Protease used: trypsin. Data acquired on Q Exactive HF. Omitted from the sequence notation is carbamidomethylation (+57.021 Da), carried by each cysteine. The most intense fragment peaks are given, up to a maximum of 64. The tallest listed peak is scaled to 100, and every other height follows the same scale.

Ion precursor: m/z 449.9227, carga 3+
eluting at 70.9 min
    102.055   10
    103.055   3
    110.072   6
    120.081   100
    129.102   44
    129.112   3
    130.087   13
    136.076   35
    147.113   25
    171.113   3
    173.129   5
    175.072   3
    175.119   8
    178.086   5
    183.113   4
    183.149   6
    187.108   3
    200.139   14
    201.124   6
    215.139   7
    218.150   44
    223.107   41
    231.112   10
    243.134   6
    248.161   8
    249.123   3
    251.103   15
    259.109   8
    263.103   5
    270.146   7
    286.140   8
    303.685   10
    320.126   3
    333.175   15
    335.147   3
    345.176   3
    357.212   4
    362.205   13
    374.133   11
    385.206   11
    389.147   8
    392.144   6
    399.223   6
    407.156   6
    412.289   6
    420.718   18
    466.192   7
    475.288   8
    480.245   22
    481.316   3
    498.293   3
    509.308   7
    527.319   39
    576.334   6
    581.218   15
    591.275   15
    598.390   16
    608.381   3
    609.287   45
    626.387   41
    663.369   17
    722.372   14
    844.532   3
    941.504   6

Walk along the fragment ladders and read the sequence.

Taking the precursor at m/z 449.9227 with its charge of 3+, we get a neutral mass of 1346.746 Da.

The y series is read from the C-terminus and starts from water plus a proton (19.018):
y1 147.113: +128.095 = K
y2 218.150: +71.037 = A
y3 333.175: +115.025 = D
y4 480.245: +147.070 = F
y5 609.287: +129.042 = E
y6 722.372: +113.085 = L/I
How far from the last y ion to MH+? 625.38 = a gap, left open

In the b series, reading runs from the N-terminus and begins at a proton (1.007):
b(n) 412.289: +411.282 = a gap, left open
b(n) 527.319: +115.030 = D
b(n) 626.387: +99.068 = V

These steps get as far as [411.282 Da]DVLEFDAK, leaving the gaps open. I and L are not distinguished.

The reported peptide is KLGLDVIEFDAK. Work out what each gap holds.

Gap 411.282 -> KLGL (411.285)
Peptide mass: 1346.745 Da (calculated).

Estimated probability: 99%
Annotated peaks: 102.055 = Imm-E, 120.081 = Imm-F, 129.102 = y(1)-H2O, 130.087 = y(1)-NH3, 147.113 = y(1), 171.113 = LG internal, 200.139 = y(2)-H2O, 201.124 = y(2)-NH3, 215.139 = IE-CO internal, 218.150 = y(2), 243.134 = IE internal, 263.103 = FD internal, 286.140 = GLD internal, 333.175 = y(3), 374.133 = EFD-H2O internal, 385.206 = GLDV internal, 392.144 = EFD internal, 399.223 = LGLD internal, 412.289 = b(4), 480.245 = y(4), 509.308 = b(5)-H2O, 527.319 = b(5), 591.275 = y(5)-H2O, 598.390 = a(6), 608.381 = b(6)-H2O, 609.287 = y(5), 626.387 = b(6), 722.372 = y(6)
Another precursor seems to contribute: SYSSIFSTLNTK [z=3] - 248.161 = y(2), 251.103 = b(2), 362.205 = y(3), 475.288 = y(4), 576.334 = y(5), 663.369 = y(6)